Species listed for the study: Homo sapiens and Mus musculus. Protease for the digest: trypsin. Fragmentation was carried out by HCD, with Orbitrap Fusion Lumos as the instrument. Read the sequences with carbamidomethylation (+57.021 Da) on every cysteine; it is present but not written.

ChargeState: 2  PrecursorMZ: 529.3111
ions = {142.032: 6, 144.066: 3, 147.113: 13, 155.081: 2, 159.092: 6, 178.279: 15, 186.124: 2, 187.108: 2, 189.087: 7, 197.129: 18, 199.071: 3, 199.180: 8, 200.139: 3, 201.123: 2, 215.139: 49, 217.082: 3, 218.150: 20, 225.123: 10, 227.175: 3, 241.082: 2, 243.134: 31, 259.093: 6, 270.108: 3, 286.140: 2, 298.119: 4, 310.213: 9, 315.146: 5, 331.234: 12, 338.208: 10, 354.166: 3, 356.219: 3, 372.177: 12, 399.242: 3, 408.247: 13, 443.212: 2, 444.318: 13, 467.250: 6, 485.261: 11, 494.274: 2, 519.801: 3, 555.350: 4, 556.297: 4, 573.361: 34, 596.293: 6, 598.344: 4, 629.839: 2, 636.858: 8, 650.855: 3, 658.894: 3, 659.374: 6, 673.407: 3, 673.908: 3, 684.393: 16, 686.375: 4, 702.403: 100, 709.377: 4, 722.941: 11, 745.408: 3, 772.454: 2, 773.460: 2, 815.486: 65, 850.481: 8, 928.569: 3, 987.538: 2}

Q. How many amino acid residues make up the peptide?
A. The peptide is 9 residues long.

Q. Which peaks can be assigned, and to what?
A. 147.113: y1, 218.150: y2, 331.234: y3, 444.318: y4, 573.361: y5, 702.403: y6, 815.486: y7, 408.247: y7++, 928.569: y8, 243.134: b2, 356.219: b3, 485.261: b4, 200.139: y2-H2O, 201.123: y2-NH3, 555.350: y5-H2O, 684.393: y6-H2O, 399.242: y7-H2O++, 225.123: b2-H2O, 338.208: b3-H2O, 467.250: b4-H2O, 596.293: b5-H2O, 709.377: b6-H2O, 215.139: a2, 199.180: internal LI-CO, 227.175: internal LI, 241.082: internal EE-H2O, 259.093: internal EE, 354.166: internal IEE-H2O, 372.177: internal IEE

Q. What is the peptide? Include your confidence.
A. ELIEELIAK
ID confidence: 99%
Close rivals: none close

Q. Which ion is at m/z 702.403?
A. m/z 702.403 = y6; the last 6 residues (EELIAK), charge 1+.

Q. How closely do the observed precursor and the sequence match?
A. Theory gives m/z 529.3106; the error is then +0.9 ppm.